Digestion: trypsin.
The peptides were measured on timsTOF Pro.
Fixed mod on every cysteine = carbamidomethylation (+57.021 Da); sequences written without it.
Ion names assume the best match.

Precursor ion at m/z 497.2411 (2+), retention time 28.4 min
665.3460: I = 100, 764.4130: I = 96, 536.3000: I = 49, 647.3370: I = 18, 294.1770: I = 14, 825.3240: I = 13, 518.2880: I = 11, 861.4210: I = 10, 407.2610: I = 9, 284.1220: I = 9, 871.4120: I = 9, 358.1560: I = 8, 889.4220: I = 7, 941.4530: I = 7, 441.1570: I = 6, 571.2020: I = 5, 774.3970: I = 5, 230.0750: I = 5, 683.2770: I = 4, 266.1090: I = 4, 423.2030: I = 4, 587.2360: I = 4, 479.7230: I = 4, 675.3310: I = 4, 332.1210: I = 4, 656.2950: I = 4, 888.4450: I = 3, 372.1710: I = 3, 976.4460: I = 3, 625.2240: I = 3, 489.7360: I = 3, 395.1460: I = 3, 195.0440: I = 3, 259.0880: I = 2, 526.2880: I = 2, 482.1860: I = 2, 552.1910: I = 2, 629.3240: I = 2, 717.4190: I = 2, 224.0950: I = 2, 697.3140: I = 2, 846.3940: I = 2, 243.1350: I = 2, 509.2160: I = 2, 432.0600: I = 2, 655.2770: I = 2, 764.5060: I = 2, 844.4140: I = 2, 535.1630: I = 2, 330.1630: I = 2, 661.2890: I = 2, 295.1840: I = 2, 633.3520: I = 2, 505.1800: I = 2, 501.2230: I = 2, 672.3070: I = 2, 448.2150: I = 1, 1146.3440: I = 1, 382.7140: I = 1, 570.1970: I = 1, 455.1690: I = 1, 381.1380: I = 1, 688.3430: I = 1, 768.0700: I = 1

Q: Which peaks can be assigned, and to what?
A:
665.35,y5
764.41,y6
536.30,y4
647.34,y5-H2O
294.18,y2
518.29,y4-H2O
861.42,y7-NH3
407.26,y3
358.16,internal VEE
441.16,b4-NH3
230.08,b2
683.28,b6-NH3
587.24,b5
372.17,internal EEL
259.09,internal EE
382.71,y6^2
570.20,b5-NH3

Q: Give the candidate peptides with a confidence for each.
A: DNVEELFK
Confidence: very strong
Could also be: none close

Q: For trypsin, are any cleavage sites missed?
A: Missed sites: 0.

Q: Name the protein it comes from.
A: T-complex protein 1 subunit epsilon (PDIGIT_LOCUS5019, A0A9W4XNY2), residues 165 to 172.